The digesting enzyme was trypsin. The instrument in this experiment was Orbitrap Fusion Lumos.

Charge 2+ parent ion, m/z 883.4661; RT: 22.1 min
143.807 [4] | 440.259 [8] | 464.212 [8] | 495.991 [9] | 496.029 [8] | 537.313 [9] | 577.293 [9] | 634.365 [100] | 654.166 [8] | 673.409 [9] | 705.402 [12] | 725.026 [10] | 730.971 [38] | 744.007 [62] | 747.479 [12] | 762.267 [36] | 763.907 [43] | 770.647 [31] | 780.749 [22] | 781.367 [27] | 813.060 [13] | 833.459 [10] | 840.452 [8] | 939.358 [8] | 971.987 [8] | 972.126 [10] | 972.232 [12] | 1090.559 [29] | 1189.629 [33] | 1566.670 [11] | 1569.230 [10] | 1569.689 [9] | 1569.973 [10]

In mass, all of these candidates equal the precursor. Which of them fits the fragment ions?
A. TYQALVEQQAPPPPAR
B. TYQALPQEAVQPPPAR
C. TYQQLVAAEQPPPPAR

The answer is A. Ion types: b and y; matched: 9 for A, 5 for B and 3 for C.

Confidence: 99%
Peak annotations: 634.365: y6; 1189.629: y11; 1090.559: y10; 705.402: y7; 833.459: y8; 537.313: y5; 577.293: b5; 440.259: y4; 464.212: b4